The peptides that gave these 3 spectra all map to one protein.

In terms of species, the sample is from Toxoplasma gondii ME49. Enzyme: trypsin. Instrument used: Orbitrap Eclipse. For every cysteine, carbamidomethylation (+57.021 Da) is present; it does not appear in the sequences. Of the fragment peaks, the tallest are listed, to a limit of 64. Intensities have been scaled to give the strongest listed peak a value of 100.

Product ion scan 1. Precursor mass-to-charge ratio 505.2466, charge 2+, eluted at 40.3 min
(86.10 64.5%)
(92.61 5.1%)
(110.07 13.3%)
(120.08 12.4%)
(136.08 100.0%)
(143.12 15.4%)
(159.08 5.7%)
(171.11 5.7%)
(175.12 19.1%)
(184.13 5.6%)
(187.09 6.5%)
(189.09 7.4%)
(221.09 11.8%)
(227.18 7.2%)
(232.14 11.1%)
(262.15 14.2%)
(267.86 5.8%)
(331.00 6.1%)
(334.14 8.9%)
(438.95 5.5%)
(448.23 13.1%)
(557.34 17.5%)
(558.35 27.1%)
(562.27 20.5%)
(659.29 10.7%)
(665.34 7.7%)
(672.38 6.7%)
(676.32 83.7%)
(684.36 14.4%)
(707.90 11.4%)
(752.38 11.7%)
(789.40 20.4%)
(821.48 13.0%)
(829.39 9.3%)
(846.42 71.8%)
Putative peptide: YGINNWSR
Conf.: confident, 99%
Peak identities:
immonium L/I: 86.10
immonium Y: 136.08
internal GI-CO: 143.12
internal GI: 171.11
y1: 175.12
b2: 221.09
y2: 262.15
y3: 448.23
y4: 562.27
y5-NH3: 659.29
y5: 676.32
y6: 789.40
y7: 846.42

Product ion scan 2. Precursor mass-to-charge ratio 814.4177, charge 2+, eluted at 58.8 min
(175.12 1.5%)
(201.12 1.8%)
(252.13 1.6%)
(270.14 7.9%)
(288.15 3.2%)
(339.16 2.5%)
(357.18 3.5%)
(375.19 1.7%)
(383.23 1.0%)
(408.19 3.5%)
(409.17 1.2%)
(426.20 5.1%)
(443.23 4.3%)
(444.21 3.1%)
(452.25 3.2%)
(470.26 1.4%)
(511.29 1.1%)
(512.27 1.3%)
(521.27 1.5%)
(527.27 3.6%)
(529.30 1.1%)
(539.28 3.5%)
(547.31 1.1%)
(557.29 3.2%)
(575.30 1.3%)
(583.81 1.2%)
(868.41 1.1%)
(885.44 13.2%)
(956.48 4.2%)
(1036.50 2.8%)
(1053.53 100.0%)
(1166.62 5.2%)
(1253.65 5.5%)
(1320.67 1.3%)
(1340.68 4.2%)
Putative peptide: SSLSSLPAPQNEIER
Conf.: confident, 99%
Peak identities:
y1: 175.12
internal SL: 201.12
b3-H2O: 270.14
b3: 288.15
b4-H2O: 357.18
b4: 375.19
y7++: 443.23
b5-H2O: 444.21
y9++: 527.27
a6: 547.31
b6-H2O: 557.29
b6: 575.30
y10++: 583.81
y7-NH3: 868.41
y7: 885.44
y8: 956.48
y9-NH3: 1036.50
y9: 1053.53
y10: 1166.62
y11: 1253.65
y12: 1340.68

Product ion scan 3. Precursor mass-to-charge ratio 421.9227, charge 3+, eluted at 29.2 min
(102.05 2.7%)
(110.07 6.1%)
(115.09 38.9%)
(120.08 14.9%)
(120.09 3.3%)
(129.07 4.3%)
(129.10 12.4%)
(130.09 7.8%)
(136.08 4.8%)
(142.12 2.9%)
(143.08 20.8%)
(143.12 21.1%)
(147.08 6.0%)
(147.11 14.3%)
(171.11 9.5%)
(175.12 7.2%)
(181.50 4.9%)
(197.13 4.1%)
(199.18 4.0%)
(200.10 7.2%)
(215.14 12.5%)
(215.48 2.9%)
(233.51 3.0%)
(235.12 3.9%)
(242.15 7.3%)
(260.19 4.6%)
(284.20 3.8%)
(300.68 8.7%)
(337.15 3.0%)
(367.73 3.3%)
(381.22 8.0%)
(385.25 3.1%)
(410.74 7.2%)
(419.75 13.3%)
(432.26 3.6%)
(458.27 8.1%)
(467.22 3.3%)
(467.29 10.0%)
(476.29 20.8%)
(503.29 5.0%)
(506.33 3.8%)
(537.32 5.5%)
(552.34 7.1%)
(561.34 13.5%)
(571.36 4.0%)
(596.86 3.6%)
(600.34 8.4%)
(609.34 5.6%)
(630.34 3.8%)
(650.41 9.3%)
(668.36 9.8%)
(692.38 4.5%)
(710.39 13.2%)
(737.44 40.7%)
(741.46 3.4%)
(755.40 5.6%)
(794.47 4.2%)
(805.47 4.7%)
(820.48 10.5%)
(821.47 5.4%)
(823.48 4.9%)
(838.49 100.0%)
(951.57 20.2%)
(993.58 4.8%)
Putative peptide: AAGLITSLRPHK
Conf.: confident, 99%
Peak identities:
immonium H: 110.07
a2: 115.09
internal AG: 129.07
y1-H2O: 129.10
y1-NH3: 130.09
b2: 143.08
internal GL-CO: 143.12
y1: 147.11
internal GL: 171.11
internal IT-H2O: 197.13
b3: 200.10
internal IT: 215.14
internal PH: 235.12
internal AGL: 242.15
internal GLI: 284.20
y3: 381.22
y7-H2O++: 410.74
y7++: 419.75
internal TSLR: 458.27
y8-H2O++: 467.29
y8++: 476.29
y4: 537.32
y10-H2O++: 552.34
y10++: 561.34
y11++: 596.86
y5: 650.41
y6: 737.44
y7-H2O: 820.48
y7-NH3: 821.47
y7: 838.49
y8: 951.57

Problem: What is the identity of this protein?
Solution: Myb family DNA-binding domain-containing protein (TGME49_275480, S8GDA5).

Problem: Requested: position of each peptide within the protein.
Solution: YGINNWSR (26-33), AAGLITSLRPHK (216-227), SSLSSLPAPQNEIER (501-515).

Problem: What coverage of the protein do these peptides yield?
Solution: In residues: 35 of 888, or 4%.